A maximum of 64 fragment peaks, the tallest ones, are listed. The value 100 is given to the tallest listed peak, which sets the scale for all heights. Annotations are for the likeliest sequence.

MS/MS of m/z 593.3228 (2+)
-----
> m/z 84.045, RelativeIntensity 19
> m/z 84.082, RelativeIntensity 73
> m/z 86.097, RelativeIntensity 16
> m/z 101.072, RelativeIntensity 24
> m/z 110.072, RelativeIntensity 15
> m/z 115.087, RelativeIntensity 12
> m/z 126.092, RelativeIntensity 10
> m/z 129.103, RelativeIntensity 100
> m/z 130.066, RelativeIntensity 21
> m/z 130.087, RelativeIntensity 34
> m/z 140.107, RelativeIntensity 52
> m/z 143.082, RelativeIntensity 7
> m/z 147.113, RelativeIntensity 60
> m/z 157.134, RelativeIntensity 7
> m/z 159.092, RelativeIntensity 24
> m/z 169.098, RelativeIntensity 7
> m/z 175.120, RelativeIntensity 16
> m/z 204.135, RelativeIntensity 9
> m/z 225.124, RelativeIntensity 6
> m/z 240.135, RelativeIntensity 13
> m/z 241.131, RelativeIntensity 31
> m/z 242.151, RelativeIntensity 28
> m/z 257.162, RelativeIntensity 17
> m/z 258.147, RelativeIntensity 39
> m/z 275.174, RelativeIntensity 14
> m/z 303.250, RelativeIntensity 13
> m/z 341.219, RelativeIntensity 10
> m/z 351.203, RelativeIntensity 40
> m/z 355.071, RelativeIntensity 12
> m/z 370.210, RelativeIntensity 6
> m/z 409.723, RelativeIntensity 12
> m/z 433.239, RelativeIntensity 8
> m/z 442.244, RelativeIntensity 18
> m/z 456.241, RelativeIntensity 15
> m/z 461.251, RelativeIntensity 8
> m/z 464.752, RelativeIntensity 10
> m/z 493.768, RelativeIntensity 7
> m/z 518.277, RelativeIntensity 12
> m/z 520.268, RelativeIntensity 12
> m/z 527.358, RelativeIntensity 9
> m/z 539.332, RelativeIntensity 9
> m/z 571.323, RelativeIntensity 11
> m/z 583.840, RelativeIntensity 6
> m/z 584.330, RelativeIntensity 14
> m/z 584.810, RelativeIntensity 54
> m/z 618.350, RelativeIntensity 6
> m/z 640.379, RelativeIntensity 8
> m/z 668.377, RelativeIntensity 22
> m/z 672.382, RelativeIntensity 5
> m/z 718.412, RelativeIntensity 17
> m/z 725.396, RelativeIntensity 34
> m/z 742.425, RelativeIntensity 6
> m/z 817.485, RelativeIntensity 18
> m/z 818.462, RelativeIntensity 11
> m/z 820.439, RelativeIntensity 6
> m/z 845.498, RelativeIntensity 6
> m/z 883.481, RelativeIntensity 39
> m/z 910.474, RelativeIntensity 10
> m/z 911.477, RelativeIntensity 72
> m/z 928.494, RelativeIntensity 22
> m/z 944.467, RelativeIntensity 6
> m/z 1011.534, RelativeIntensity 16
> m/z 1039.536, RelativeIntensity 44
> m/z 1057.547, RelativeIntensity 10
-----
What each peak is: 147.113 [y1 +K], 275.174 [y2 +Q], 461.251 [y3 +W], 518.277 [y4 +G], 928.494 [y7 +PK(prop)E], 464.752 [y7^2], 539.332 [b4], 668.377 [b5 +E], 725.396 [b6 +G], 911.477 [b7 +W], 456.241 [b7^2], 1039.536 [b8 +Q], 520.268 [b8^2], 129.103 [y1-H2O], 130.087 [y1-NH3], 257.162 [y2-H2O], 258.147 [y2-NH3], 910.474 [y7-H2O], 241.131 [b2-NH3], 640.379 [a5], 883.481 [a7], 1011.534 [a8], 584.810 [precursor-NH3^2], 84.045 [imm. E-H2O], 84.082 [imm. K-NH3], 101.072 [imm. Q], 159.092 [imm. W]
Likeliest peptide: TRPK(prop)EGWQK
Estimated probability: 0.90
Other contenders: none
PTMs: propionylation on K4 | Bond coverage: 6 of 8 | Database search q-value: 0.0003 | Protein match: DAZ-associated protein 1 (DAZAP1, Q96EP5) | Position in protein: 95-103 | Protein's organism: Homo sapiens | Precursor neutral mass: 1184.631 Da | Residues whose order the peaks leave open: T1-R2, P3-K4

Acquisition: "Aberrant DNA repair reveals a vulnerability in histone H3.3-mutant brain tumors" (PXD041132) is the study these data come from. The sample was prepared from Homo sapiens. Experimental condition: strain: U2OS; material: cells (histone gel bands from total extract). The enzyme used for digestion was trypsin. Instrument and fragmentation method: Q Exactive HF, HCD.